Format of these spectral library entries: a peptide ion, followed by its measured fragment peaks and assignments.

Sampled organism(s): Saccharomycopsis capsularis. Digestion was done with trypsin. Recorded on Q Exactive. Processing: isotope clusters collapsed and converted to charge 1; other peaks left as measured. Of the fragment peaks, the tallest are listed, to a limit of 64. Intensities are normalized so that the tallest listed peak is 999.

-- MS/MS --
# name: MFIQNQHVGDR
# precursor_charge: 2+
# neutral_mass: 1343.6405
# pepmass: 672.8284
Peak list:
101.071 / 82 = immonium Q
104.053 / 137 = immonium M
110.071 / 97 = immonium H
120.081 / 158 = immonium F
127.086 / 46
129.102 / 102
130.085 / 25
131.117 / 63
132.080 / 22
136.075 / 43
147.112 / 44
155.081 / 56
171.075 / 39
171.112 / 22
173.092 / 33
175.118 / 380 = y(1)
200.138 / 23
206.099 / 182
225.122 / 29
226.118 / 22
226.153 / 22
233.164 / 57
242.149 / 149 = int IQ
243.108 / 58 = int QN
244.164 / 100
251.120 / 999 = a(2)
279.115 / 600 = b(2)
290.145 / 45 = y(2)
347.166 / 371 = y(3)
380.164 / 32 = int NQH
392.198 / 67 = b(3)
401.080 / 26
411.163 / 23
413.201 / 25 = y(7)^2
414.235 / 182
428.226 / 42 = y(4)-H2O
446.235 / 190 = y(4)
460.205 / 41
468.221 / 79 = y(8)-H2O^2
468.717 / 104 = y(8)-NH3^2
477.226 / 37 = y(8)^2
487.246 / 25
491.198 / 20
535.768 / 57
536.263 / 38
583.291 / 292 = y(5)
616.279 / 22
656.333 / 26
663.854 / 26
694.320 / 31 = y(6)-NH3
711.344 / 91 = y(6)
808.357 / 48
825.392 / 460 = y(7)
860.426 / 36
892.408 / 26
919.400 / 38
936.414 / 130
953.450 / 396 = y(8)
973.467 / 34
974.501 / 37
1021.691 / 21
1052.290 / 23
1066.532 / 322 = y(9)
1213.594 / 94 = y(10)
Certainty: firm, 99%

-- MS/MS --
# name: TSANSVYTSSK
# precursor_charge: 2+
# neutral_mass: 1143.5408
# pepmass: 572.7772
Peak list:
101.071 / 103
110.071 / 163
112.087 / 51
116.070 / 256
127.050 / 117
127.086 / 100
129.102 / 585 = y(1)-H2O
130.086 / 247 = y(1)-NH3
131.081 / 44 = int SA-CO
136.075 / 260 = immonium Y
141.065 / 62 = int SA-H2O
141.102 / 43
143.081 / 219
145.060 / 104
147.112 / 425 = y(1)
155.081 / 57
157.060 / 96
159.076 / 71 = int SA
161.092 / 952 = a(2)
169.096 / 68 = int SV-H2O
171.076 / 999 = b(2)-H2O
173.091 / 55
173.128 / 80
174.087 / 47 = int NS-CO
175.118 / 84
186.086 / 81 = int AN
186.123 / 42
187.106 / 61 = int SV
189.086 / 650 = b(2)
198.086 / 46
202.081 / 120 = int NS
204.134 / 88
214.118 / 73
228.134 / 50
234.144 / 176 = y(2)
242.113 / 439 = b(3)-H2O
243.111 / 69
244.092 / 75
244.165 / 110
246.181 / 85
273.119 / 98 = int SAN
283.143 / 160
293.129 / 53
301.151 / 67 = int NSV
321.177 / 204 = y(3)
339.164 / 39
380.151 / 62
398.163 / 84
422.223 / 359 = y(4)
438.133 / 40
447.218 / 66
524.240 / 39
564.787 / 87
567.271 / 128 = y(5)-H2O
585.284 / 630 = y(5)
684.354 / 273 = y(6)
753.366 / 75
771.386 / 413 = y(7)
868.406 / 109 = y(8)-NH3
885.432 / 283 = y(8)
886.423 / 133
939.438 / 119 = y(9)-NH3
955.566 / 45
956.462 / 373 = y(9)
Certainty: firm, 99%

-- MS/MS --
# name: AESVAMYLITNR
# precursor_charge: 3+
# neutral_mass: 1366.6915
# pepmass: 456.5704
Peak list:
102.055 / 123 = immonium E
104.053 / 108 = immonium M
110.071 / 105
119.049 / 66
120.081 / 253
127.087 / 41
129.102 / 140
130.087 / 64
136.075 / 999 = immonium Y
141.065 / 42
141.102 / 36
143.118 / 40
147.113 / 65
155.081 / 96
158.091 / 91 = y(1)-NH3
159.077 / 120
159.091 / 34
159.112 / 149 = int SV-CO
173.092 / 245 = a(2)
175.090 / 39
175.119 / 304 = y(1)
183.149 / 128
185.165 / 65
187.071 / 44
187.107 / 78 = int SV
187.144 / 34
199.181 / 76
201.086 / 115 = b(2)
211.143 / 38
216.098 / 43 = int TN
219.174 / 41
240.135 / 61 = int SVA-H2O
249.159 / 144
258.145 / 129 = int SVA
270.109 / 63 = b(3)-H2O
272.135 / 52 = y(2)-NH3
288.119 / 40 = b(3)
288.204 / 96
289.161 / 56 = y(2)
295.112 / 35 = int MY
326.135 / 36
356.157 / 35
366.146 / 37 = int AMY
366.685 / 65
369.175 / 40 = b(4)-H2O
371.176 / 53
373.182 / 95 = y(3)-NH3
387.270 / 86
389.215 / 51
390.209 / 590 = y(3)
396.110 / 50
410.852 / 131
433.868 / 50
484.287 / 185
492.213 / 48
501.311 / 60
503.292 / 711 = y(4)
573.746 / 63
616.374 / 297 = y(5)
647.281 / 35
695.378 / 73
779.440 / 146 = y(6)
794.448 / 96
1092.613 / 43
Certainty: firm, 99%

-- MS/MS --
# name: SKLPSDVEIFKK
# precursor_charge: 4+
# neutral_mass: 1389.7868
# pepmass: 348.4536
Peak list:
102.055 / 96 = immonium E
110.071 / 37
113.071 / 44
115.050 / 21
120.080 / 217 = immonium F
127.086 / 34
129.102 / 999 = y(1)-H2O
130.086 / 114 = y(1)-NH3
136.075 / 67
141.101 / 27
142.086 / 30
143.117 / 61
147.112 / 164 = y(1)
153.102 / 22
157.060 / 56
169.096 / 29
171.112 / 30
175.070 / 35
185.114 / 61
186.117 / 71
187.107 / 328
197.127 / 34
197.164 / 41
198.123 / 34 = b(2)-H2O
199.179 / 36
199.641 / 58
200.139 / 44
201.123 / 60
203.065 / 41
209.103 / 24
215.102 / 58
215.138 / 67
216.133 / 222 = b(2)
224.175 / 36
229.118 / 58
231.149 / 22
234.151 / 47
241.153 / 26
242.185 / 21
243.133 / 41
257.196 / 38 = y(2)-H2O
270.179 / 98
275.207 / 128 = y(2)
276.170 / 188
294.180 / 72
300.118 / 35 = int PSD
307.961 / 84
311.206 / 207 = b(3)-H2O
329.217 / 280 = b(3)
344.143 / 22 = int DVE
355.204 / 26
367.231 / 26
422.274 / 159 = y(3)
426.270 / 29 = b(4)
439.751 / 21 = y(7)^2
506.307 / 35
518.275 / 23
535.359 / 129 = y(4)
646.389 / 145 = y(5)-H2O
664.400 / 162 = y(5)
763.467 / 83 = y(6)
975.514 / 46
1044.567 / 31 = y(9)-H2O
1372.778 / 23
Certainty: firm, 99%

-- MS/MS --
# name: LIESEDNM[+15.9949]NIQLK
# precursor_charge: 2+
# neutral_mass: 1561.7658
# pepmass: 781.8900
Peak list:
102.055 / 70 = immonium E
104.856 / 16
110.071 / 48
110.167 / 15
120.080 / 24
127.086 / 41
129.102 / 192 = y(1)-H2O
129.236 / 14
130.086 / 102 = y(1)-NH3
136.075 / 56
143.081 / 25
147.112 / 264 = y(1)
151.235 / 14
155.081 / 15
171.076 / 55
175.118 / 25
185.180 / 16
189.086 / 31 = int ES-CO
199.070 / 78 = int ES-H2O
199.179 / 999 = a(2)
214.153 / 15 = int IQ-CO
215.138 / 58 = int IE-CO
217.081 / 64 = int ES
224.137 / 16
227.174 / 464 = b(2)
242.147 / 33 = int IQ
242.185 / 17 = y(2)-H2O
243.133 / 96 = int IE
248.114 / 20
260.196 / 149 = y(2)
262.084 / 21 = int NM[+15.9949]
310.105 / 18
328.111 / 30
330.168 / 27
356.216 / 39 = b(3)
363.189 / 16
370.243 / 92 = y(3)-H2O
371.227 / 182 = y(3)-NH3
388.253 / 158 = y(3)
394.533 / 16
402.161 / 18
425.241 / 19 = b(4)-H2O
488.144 / 18
501.336 / 53 = y(4)
615.375 / 41 = y(5)
631.644 / 17
667.380 / 19
674.003 / 18
762.412 / 36 = y(6)
812.453 / 46 = y(7)-CH4SO
876.461 / 34 = y(7)
927.482 / 46 = y(8)-CH4SO
991.470 / 73 = y(8)
1056.514 / 33
1143.545 / 49
1207.542 / 96 = y(10)
1272.593 / 37 = y(11)-CH4SO
1319.545 / 35
1336.590 / 28 = y(11)
Certainty: firm, 99%